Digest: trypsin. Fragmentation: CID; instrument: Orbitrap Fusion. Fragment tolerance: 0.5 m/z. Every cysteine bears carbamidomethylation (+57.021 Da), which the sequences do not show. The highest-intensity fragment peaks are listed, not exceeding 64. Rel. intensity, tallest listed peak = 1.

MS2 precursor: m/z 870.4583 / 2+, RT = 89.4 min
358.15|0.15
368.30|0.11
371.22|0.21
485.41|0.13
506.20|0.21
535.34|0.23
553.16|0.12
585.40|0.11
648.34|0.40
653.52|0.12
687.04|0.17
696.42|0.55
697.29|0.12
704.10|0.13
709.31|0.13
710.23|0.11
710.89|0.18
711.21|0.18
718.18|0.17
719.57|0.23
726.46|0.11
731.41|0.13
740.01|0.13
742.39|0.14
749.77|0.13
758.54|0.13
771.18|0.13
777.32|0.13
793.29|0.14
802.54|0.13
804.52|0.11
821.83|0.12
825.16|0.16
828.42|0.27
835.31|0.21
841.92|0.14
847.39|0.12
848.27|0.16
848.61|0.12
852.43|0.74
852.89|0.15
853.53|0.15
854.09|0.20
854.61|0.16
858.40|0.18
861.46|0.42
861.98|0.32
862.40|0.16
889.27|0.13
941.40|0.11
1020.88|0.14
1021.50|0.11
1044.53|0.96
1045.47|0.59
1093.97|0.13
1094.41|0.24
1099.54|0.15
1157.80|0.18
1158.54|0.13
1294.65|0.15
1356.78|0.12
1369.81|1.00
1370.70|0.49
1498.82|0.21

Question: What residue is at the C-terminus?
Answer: It is arginine (R).

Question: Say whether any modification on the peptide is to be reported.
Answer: No modification to report.

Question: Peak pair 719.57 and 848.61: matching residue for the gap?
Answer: That is a gap of 129.04, so it matches glutamate (E) (residue mass 129.04).

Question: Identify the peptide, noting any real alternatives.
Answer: LQEPDLPVEALGTTTR (confidence 99%)

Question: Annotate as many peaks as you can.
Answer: y5 = 535.34, y6 = 648.34, y7 = 719.57, y8 = 848.61, y10 = 1044.53, y11 = 1157.80, y13 = 1369.81, y14 = 1498.82, b3 = 371.22, b6 = 696.42, b9 = 1021.50, prec-H2O²⁺ = 861.46, b6 13C = 697.29, y10 13C = 1045.47, y13 13C = 1370.70

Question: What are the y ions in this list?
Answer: y5, y6, y7, y8, y10, y11, y13 and y14.

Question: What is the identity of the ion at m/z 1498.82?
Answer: The peak at m/z 1498.82 belongs to y14, i.e. the last 14 residues (EPDLPVEALGTTTR), charge 1+.